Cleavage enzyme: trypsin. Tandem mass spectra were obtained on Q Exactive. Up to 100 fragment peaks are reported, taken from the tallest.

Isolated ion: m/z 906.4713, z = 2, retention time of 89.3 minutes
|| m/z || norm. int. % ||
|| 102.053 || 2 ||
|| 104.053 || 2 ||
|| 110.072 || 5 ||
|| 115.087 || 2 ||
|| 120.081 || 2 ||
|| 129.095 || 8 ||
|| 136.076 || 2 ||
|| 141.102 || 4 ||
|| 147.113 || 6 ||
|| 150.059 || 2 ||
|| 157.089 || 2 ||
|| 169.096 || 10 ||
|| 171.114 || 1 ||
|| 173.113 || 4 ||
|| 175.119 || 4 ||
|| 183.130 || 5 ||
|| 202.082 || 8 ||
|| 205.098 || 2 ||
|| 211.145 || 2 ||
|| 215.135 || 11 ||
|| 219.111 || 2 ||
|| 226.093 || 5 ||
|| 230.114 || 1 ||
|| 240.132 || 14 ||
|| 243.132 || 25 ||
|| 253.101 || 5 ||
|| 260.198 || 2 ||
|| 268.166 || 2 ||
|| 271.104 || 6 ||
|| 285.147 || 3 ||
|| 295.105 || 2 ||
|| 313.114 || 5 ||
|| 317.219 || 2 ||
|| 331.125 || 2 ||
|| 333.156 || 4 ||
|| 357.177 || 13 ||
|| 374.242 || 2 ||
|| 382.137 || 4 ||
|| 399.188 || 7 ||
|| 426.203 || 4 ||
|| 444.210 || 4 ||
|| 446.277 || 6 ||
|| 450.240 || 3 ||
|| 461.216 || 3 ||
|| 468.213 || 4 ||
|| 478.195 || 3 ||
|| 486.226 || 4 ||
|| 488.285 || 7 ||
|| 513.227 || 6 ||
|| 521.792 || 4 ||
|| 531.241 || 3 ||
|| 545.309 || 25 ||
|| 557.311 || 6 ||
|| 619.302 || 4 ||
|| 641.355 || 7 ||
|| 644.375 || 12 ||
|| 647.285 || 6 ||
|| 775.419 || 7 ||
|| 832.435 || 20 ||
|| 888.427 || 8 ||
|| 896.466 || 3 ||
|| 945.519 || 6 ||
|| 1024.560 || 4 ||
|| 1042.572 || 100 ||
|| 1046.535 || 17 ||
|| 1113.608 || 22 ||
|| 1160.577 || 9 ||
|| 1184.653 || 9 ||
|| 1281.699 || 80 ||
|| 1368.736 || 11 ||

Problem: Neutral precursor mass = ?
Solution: It comes to 1810.928 Da, via (m/z − 1.00728) × 2.

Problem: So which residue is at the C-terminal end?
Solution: Lysine, written K.

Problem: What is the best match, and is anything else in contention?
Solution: IENSSPAAPLGMVGGGGGLK (firm, 99%)

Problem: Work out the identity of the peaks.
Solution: y(12) = 1042.572, y(15) = 1281.699, y(7) = 545.309, b(2) = 243.132, y(13) = 1113.608, y(10) = 832.435, b(3) = 357.177, y(8) = 644.375, y(16) = 1368.736, int(PA) = 169.096, y(14) = 1184.653, int(NS) = 202.082, y(6) = 488.285, y(15)²⁺ = 641.355, y(9) = 775.419, y(11) = 945.519, y(13)²⁺ = 557.311, b(5)-H2O = 513.227, y(1) = 147.113, int(ENS-H2O) = 313.114, y(12)²⁺ = 521.792, b(4)-H2O = 426.203, int(PA-CO) = 141.102, b(4) = 444.210, b(5) = 531.241, int(PLG) = 268.166, int(ENS) = 331.125, int(PL) = 211.145, y(2) = 260.198, immonium M = 104.053, y(4) = 374.242, y(3) = 317.219, int(LG) = 171.114

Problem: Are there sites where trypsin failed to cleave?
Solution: Zero.

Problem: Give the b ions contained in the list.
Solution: b2, b3, b4 and b5.

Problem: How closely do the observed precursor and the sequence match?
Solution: The calculated m/z comes out at 906.4696, for an error of +1.8 ppm.

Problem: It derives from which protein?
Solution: Paraspeckle component 1 (PSPC1, Q5ZK88), residues 12 to 31.